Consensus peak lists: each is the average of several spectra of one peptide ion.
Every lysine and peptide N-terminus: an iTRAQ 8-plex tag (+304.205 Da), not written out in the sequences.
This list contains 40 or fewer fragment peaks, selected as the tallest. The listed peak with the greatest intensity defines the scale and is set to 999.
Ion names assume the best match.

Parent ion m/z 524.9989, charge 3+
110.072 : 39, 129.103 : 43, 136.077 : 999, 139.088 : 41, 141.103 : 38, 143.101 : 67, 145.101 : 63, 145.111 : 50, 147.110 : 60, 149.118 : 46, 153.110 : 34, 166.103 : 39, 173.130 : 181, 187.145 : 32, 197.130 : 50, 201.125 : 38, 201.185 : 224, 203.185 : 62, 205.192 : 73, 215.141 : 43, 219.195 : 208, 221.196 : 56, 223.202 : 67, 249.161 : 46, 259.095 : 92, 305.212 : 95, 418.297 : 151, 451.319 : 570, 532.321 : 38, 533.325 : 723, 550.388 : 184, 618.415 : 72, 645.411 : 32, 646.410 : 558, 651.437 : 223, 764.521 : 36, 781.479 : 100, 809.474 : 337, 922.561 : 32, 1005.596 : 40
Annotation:
136.077	imm(Y)
173.130	int. TV-CO
187.145	int. IT-CO
197.130	int. IT-H2O
201.125	int. TV
215.141	int. IT
305.212	cleaved tag
418.297	b1
451.319	y1
533.325	b2
550.388	y2
618.415	a3
646.410	b3
651.437	y3
764.521	y4
781.479	a4
809.474	b4
922.561	b5
1005.596	b6-H2O
Peptide: LDLYITVK
Certainty: almost certain
Bonds covered: 7 of 7
Protein's organism: Escherichia coli
Order taken from the database: none

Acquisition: organism=Escherichia coli. Note that fragmentation was by HCD.